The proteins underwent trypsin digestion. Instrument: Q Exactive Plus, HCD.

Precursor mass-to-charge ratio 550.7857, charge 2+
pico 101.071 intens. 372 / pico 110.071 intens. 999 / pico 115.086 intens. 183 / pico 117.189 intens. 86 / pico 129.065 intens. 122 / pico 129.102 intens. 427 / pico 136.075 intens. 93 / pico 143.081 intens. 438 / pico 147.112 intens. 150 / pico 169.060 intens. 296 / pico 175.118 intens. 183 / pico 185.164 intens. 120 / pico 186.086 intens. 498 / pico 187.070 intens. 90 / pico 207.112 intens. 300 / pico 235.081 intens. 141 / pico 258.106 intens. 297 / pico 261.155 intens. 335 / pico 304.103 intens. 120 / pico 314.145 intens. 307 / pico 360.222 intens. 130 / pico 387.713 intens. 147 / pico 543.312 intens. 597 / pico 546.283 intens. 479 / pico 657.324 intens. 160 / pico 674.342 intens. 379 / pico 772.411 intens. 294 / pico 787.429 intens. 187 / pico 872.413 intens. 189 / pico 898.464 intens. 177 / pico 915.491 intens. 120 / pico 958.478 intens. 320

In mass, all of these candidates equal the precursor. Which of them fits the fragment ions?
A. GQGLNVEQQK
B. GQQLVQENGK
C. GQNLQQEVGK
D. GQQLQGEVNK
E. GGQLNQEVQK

Pick D, GQQLQGEVNK. The b and y ions that match come to 3 for A, 6 for B, 3 for C, 9 for D and 1 for E.

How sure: confident
Matched peaks:
Imm-Q: 101.071
y1-18: 129.102
y1: 147.112
b2-17: 169.060
b2: 186.086
y2: 261.155
b3: 314.145
y3: 360.222
y5: 546.283
y6-17: 657.324
y6: 674.342
y7: 787.429
y8-17: 898.464
y8: 915.491